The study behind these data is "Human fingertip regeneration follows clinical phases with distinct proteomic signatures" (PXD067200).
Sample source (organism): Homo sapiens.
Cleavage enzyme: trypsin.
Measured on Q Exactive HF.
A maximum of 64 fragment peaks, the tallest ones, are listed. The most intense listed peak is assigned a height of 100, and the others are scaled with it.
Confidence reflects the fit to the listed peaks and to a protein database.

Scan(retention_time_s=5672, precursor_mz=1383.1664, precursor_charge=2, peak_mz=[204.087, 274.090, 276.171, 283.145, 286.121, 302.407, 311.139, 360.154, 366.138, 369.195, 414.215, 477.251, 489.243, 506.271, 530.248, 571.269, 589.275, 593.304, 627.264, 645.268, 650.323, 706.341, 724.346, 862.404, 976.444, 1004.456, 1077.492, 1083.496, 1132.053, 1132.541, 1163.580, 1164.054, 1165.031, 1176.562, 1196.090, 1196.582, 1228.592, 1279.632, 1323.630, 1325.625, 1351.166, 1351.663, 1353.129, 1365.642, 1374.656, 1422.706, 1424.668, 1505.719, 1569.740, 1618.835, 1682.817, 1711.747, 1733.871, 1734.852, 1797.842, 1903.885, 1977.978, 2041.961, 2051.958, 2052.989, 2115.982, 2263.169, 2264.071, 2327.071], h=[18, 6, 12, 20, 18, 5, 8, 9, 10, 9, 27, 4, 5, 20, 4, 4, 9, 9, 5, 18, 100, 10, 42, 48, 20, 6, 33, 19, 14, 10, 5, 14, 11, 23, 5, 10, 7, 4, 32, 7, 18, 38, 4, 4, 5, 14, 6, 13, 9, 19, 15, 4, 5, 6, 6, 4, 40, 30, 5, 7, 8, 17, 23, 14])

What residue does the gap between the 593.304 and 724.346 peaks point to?
The two peaks differ by 131.042; this matches methionine (M), residue mass 131.040.

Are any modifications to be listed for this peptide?
Yes, the peptide has oxidation on M11.

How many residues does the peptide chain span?
24 residues in total.

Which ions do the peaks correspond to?
- 506.271: y4
- 650.323: y6
- 862.404: y8
- 976.444: y9
- 1077.492: y10
- 1176.562: y11
- 1323.630: y12
- 1422.706: y13
- 1569.740: y14
- 1682.817: y15
- 1797.842: y16
- 2041.961: y18
- 2327.071: y21
- 1164.054: y21(2+)
- 311.139: b2
- 593.304: b5
- 724.346: b6
- 1083.496: b9
- 1196.582: b10
- 2115.982: b18
- 489.243: y4-NH3
- 1977.978: y18-CH4SO
- 706.341: b6-H2O
- 1424.668: b12-H2O
- 283.145: a2
- 1374.656: p-NH3(2+)
- 276.171: internal-FK
- 286.121: internal-PGM
- 360.154: internal-PFD
- 414.215: internal-KPGM
- 645.268: internal-PGMPFD

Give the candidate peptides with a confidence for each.
1) YFKPGMPFDLM(+15.99)VFVTNPDGSPAYR	0.99